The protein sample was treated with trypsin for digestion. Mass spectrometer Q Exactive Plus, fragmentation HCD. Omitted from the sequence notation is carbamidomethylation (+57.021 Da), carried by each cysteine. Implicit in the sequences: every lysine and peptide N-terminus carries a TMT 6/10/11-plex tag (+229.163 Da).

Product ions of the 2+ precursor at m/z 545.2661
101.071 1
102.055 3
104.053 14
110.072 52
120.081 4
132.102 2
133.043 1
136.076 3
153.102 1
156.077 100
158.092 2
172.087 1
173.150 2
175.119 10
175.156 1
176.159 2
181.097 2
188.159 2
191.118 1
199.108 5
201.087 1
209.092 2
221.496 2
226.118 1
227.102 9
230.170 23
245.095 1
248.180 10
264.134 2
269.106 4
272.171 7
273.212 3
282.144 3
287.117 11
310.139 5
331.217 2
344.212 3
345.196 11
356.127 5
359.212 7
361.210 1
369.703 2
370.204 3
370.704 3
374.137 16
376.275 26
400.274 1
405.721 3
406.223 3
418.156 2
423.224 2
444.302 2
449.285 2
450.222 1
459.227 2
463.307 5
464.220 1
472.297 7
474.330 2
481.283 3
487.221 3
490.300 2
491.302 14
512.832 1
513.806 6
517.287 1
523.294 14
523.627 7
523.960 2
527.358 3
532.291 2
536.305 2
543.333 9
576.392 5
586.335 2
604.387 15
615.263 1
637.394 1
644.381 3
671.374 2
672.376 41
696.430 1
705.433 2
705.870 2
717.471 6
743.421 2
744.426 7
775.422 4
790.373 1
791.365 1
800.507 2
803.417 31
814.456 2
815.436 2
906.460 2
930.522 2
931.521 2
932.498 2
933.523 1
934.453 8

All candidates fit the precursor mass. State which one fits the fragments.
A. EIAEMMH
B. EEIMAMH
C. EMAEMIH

Best fit: A

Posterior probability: 0.98
Peaks accounted for: 102.06 = imm E, 104.05 = imm M, 110.07 = imm H, 156.08 = y1, 201.09 = int AE, 230.17 = tag ion, 269.11 = y2-H2O, 287.12 = y2, 331.22 = a1, 359.21 = b1, 418.16 = y3, 444.30 = a2, 472.30 = b2, 543.33 = b3, 644.38 = a4, 672.38 = b4, 775.42 = a5, 803.42 = b5, 906.46 = a6, 934.45 = b6